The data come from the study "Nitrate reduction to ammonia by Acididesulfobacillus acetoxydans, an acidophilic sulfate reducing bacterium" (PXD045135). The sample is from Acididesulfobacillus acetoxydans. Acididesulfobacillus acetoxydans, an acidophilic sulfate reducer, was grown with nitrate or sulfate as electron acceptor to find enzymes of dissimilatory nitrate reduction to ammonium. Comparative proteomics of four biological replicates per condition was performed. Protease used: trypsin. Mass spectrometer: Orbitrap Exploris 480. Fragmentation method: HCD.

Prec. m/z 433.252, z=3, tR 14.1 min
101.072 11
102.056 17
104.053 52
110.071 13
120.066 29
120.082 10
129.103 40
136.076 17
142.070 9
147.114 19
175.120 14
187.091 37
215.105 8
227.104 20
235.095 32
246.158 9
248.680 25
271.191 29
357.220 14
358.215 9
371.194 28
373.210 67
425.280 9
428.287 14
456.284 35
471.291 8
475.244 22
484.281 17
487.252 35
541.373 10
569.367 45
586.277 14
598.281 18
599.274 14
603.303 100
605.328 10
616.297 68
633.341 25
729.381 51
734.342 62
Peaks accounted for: E immonium at 102.056; y(1)-H2O at 129.103; y(1) at 147.114; y(3) at 373.210; a(4) at 428.287; b(4) at 456.284; y(4) at 487.252; a(5) at 541.373; b(5) at 569.367; y(5)-H2O at 598.281; y(5)-NH3 at 599.274; y(5) at 616.297; y(6) at 729.381
Best match: IKDVIIENPEK (prob. 99%)
PTMs: none; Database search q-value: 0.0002; Protein match: Cytochrome-c3 hydrogenase, gamma subunit (DEACI_4123, A0A8S0X7G8); Location: 24-34; Order not fixed by the main ion series: I1-V4, P9-E10